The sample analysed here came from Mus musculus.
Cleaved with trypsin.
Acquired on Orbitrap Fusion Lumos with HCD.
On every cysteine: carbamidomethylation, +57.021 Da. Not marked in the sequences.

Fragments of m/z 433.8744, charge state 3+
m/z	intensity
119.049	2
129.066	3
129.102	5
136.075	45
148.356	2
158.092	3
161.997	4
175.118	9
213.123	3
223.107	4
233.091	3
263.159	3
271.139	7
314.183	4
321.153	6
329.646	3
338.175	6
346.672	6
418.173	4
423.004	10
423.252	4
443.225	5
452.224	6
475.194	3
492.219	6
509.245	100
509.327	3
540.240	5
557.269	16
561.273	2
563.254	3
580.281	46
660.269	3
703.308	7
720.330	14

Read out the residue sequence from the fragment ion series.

For the precursor at m/z 433.8744 in charge state 3+, the neutral mass is 1298.601 Da.

y fragments, read from the C-terminus, starting with one water and one proton (19.018):
y1 175.118: +156.100 = R
y3 452.224: +277.106 = a gap, perhaps N + Y
y4 509.245: +57.021 = G
y5 580.281: +71.036 = A
The whole peptide (MH+) lies 719.33 above the last y ion, matching a stretch of undetermined residues

b-ion ladder, read starting at the N-terminus, from a single proton (1.007):
b ion 314.183: +313.176 = a stretch of undetermined residues
b ion 443.225: +129.042 = E
b ion 557.269: +114.044 = N
b ion 720.330: +163.061 = Y

These steps get as far as [313.176]ENYAG[277.106]R, leaving the gaps open.

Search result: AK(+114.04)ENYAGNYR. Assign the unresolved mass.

The gap of 313.176 is AK(+114.04), calculated 313.175.
The gap of 277.106 is NY, calculated 277.106.
Total: 1298.600 Da calculated, 1298.601 Da from the precursor.

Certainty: 0.99
Ions assigned: 129.07: int AG | 136.08: immonium Y | 158.09: y1-NH3 | 175.12: y1 | 314.18: b2 | 321.15: y2-NH3 | 443.23: b3 | 452.22: y3 | 492.22: y4-NH3 | 509.25: y4 | 540.24: b4-NH3 | 557.27: b4 | 563.25: b9++ | 580.28: y5 | 703.31: b5-NH3 | 720.33: b5